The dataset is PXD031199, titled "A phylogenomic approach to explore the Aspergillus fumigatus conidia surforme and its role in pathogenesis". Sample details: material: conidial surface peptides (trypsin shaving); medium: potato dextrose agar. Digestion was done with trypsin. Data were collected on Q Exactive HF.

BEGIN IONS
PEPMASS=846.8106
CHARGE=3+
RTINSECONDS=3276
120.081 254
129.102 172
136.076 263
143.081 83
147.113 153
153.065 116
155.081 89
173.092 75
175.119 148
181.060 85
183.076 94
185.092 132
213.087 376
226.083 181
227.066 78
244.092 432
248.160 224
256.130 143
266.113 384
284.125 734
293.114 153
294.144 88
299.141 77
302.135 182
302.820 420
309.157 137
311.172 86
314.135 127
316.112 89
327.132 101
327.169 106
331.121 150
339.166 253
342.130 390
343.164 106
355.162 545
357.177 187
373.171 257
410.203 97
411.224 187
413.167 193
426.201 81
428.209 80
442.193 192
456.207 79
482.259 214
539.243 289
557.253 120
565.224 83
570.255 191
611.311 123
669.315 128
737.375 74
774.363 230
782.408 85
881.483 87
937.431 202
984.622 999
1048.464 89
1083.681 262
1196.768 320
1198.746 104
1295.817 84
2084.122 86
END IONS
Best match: [+42.0106]-ASTATTVPTQDQVLVPETLLKKR
Estimated confidence: probable
Mods: acetylation on the N-terminus | Chemical formula: C111H192N30O37 | Calculated mass: 2537.4065 Da | Matched intensity: 35% | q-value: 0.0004 | Order not fixed by the main ion series: A1-T3, T5-Q12, P16-K22
Labelled peaks: 984.622 y8, 284.125 b3-H2O, 355.162 b4-H2O, 1196.768 y10, 1083.681 y9, 373.171 b4, 442.193 int(PTQD), 302.135 b3, 175.119 y1, 669.315 int(PTQDQV), 557.253 b6-H2O, 343.164 int(DQV), 183.076 b2-H2O, 1295.817 y11, 456.207 b5-H2O, 173.092 a2
Probable second peptide in the scan: ENLAGSDGFTPDEAAQYYEAYTK/3 at m/z 847.37, with 147.113 y1, 244.092 b2, 248.160 y2, 357.177 b3, 411.224 y3, 482.259 y4, 774.363 y6, 937.431 y7